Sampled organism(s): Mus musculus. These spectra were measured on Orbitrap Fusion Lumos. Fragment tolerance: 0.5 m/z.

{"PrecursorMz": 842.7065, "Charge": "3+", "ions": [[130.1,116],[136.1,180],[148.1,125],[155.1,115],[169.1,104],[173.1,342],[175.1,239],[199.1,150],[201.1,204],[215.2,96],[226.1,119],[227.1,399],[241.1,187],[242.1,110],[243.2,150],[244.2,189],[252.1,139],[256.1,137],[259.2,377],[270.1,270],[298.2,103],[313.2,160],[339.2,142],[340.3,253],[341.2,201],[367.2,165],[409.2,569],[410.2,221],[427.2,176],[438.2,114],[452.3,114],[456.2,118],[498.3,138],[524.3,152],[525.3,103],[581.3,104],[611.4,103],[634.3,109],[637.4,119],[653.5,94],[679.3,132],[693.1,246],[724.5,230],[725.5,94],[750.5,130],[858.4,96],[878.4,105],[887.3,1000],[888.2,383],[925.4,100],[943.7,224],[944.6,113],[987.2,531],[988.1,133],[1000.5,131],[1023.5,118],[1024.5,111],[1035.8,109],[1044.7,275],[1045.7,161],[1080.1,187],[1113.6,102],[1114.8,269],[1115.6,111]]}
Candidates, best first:
- AES(+79.97)ADSLGSEDRDLLYSIDAYR | 98%
Modifications: phosphorylation on S3
Theoretical neutral mass: 2525.0959 Da
Precursor error: +0.7 ppm
Matched intensity: 47%
From protein: Anillin (Anln, Q8K298)
Residues: 651-672
Taxon: Mus musculus
Order taken from the database: A1-E2, L7-G8, S9-E10, R12-D13, L15-Y16, A20-Y21
Marked peaks:
m/z 136.1: immonium Y
m/z 173.1: a2
m/z 175.1: y1
m/z 201.1: b2
m/z 270.1: b3-H3PO4
m/z 409.2: y3
m/z 410.2: y3 13C
m/z 456.2: b5-H3PO4
m/z 524.3: y4
m/z 637.4: y5
m/z 693.1: y11^2
m/z 724.5: y6
m/z 725.5: y6 13C
m/z 750.5: y12^2
m/z 858.4: y14^2
m/z 887.3: y7 or y15^2
m/z 943.7: y16^2
m/z 987.2: y17^2
m/z 1000.5: y8
m/z 1044.7: y18^2
m/z 1080.1: y19^2
m/z 1113.6: y9